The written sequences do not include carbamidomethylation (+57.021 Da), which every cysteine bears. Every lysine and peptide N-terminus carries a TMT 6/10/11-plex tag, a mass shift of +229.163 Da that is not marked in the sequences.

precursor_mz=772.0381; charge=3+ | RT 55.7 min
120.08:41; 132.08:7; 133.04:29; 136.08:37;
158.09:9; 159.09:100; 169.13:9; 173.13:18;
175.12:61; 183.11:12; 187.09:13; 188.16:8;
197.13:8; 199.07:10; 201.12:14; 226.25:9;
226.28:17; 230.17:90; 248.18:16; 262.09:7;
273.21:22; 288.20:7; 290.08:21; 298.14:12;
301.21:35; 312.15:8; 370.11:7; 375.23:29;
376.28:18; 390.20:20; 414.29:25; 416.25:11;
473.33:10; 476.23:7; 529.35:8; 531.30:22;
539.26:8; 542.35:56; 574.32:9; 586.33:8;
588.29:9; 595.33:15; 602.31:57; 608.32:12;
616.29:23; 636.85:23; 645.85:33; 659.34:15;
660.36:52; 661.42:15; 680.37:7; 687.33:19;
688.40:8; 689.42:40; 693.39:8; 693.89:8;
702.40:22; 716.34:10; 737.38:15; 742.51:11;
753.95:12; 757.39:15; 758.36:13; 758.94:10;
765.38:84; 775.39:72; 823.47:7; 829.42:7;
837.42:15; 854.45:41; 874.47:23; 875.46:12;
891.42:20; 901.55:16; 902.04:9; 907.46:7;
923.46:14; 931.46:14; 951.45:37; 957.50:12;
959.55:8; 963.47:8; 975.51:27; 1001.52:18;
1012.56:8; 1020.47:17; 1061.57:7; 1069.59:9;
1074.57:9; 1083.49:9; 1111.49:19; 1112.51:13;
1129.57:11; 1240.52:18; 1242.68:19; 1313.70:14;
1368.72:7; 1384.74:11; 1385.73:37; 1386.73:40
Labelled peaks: [(133.04, "immonium C(cam)"), (136.08, "immonium Y"), (158.09, "y(1)-17"), (159.09, "immonium W"), (175.12, "y(1)"), (230.17, "cleaved tag"), (375.23, "y(3)"), (416.25, "b(1)"), (574.32, "a(3)"), (586.33, "y(5)-17"), (602.31, "b(3)"), (660.36, "y(6)"), (737.38, "a(4)"), (757.39, "y(7)-18"), (758.36, "y(7)-17"), (765.38, "b(4)"), (775.39, "y(7)"), (874.47, "y(8)"), (923.46, "a(5)"), (951.45, "b(5)"), (957.50, "y(9)-18"), (975.51, "y(9)"), (1074.57, "y(10)"), (1083.49, "a(6)"), (1111.49, "b(6)"), (1240.52, "b(7)")]
Best candidate: WGEYWCEVTVN[Deamidated]GLDTVR
Est. probability: 0.99
Mods: deamidation on N11
Calculated mass: 2313.0939 Da
Precursor error: -0.6 ppm
Explained intensity: 43%
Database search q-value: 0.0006
Protein's organism: Homo sapiens
Stretches of unproven order: G2-E3, G12-D14, T15-V16

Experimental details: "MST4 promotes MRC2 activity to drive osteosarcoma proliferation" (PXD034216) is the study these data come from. The sample was taken from Homo sapiens. Recorded for this sample: strain: SaOS-2; material: osteosarcoma cells; tmt mix: MST4 overexpression and empty vector control, three replicates each. The peptides come from proteins digested with trypsin. Fragmentation: HCD; instrument: Orbitrap Fusion.